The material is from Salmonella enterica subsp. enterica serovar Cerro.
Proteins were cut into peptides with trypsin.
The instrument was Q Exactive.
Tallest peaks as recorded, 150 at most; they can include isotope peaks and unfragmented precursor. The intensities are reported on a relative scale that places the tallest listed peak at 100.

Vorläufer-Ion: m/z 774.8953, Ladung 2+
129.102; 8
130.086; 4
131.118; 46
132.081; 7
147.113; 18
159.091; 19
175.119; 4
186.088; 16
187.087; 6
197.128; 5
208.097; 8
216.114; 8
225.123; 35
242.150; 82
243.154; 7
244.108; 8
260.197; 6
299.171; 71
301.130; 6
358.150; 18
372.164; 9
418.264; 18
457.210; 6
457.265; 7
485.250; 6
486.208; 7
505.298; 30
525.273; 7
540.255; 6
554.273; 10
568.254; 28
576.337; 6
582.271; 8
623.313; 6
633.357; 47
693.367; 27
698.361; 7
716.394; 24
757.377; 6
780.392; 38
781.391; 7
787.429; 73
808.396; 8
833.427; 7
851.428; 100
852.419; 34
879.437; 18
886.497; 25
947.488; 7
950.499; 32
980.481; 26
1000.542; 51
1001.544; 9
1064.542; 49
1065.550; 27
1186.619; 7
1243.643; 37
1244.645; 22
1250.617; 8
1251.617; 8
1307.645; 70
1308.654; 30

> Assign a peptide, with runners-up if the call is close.
IQGWNVAM[Oxidation]GASGTIK (secure, 99%)

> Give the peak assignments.
y1 147.113, y2 260.197, y4 418.264, y5 505.298, y6 576.337, y7 633.357, y8 780.392, y9 851.428, y10 950.499, y11 1064.542, y12 1250.617, y13 1307.645, b2 242.150, b3 299.171, b4 485.250, b6 698.361, y1-H2O 129.102, y1-NH3 130.086, y8-CH4SO 716.394, y9-CH4SO 787.429, y10-CH4SO 886.497, y11-CH4SO 1000.542, y12-CH4SO 1186.619, y13-CH4SO 1243.643, b2-NH3 225.123, b5-NH3 582.271, int(QG) 186.088, int(GW-CO) 216.114, int(GW) 244.108, int(WN) 301.130, int(GWN) 358.150, int(QGW) 372.164, int(QGWN) 486.208, imm. W 159.091, b2 iso1 243.154, y8 iso1 781.391, y11-CH4SO iso1 1001.544, y11 iso1 1065.550, y13-CH4SO iso1 1244.645, y12 iso1 1251.617, y13 iso1 1308.654

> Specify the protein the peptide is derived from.
Exopolyphosphatase (ppx, P0A269, Salmonella typhimurium), residues 207 to 221 (other genes whose proteins hold it: 7).

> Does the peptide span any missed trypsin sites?
No, none.